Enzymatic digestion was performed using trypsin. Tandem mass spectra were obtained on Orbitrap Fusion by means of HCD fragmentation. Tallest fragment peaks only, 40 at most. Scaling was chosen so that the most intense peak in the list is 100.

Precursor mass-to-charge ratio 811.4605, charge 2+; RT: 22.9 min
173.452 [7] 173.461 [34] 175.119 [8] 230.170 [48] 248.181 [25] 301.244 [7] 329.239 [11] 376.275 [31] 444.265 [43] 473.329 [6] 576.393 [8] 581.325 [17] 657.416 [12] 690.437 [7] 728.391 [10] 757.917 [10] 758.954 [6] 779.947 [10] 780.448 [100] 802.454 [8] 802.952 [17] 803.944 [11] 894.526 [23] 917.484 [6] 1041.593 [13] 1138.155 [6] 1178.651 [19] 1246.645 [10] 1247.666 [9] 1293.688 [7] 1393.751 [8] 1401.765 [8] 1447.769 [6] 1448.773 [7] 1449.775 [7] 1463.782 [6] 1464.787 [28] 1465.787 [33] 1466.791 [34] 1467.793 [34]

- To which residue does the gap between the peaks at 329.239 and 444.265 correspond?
  Spacing 115.026 -> aspartate (D), residue mass 115.027.

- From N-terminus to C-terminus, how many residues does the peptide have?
  10 residues long.

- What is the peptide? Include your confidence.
  [TMT6plex]-VDHFGFNTVK[TMT6plex] (confidence 0.99)

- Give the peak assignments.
  376.275 = y1; 576.393 = y3; 690.437 = y4; 894.526 = y6; 1041.593 = y7; 1178.651 = y8; 1293.688 = y9; 329.239 = b1; 444.265 = b2; 581.325 = b3; 728.391 = b4; 1246.645 = b9; 301.244 = a1; 802.454 = parent-18(2+); 802.952 = parent-17(2+); 230.170 = intact tag

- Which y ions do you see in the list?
  y1, y3, y4, y6, y7, y8 and y9.

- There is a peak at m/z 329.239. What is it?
  m/z 329.239 is due to b1, that is, the first residue (V), charge 1+.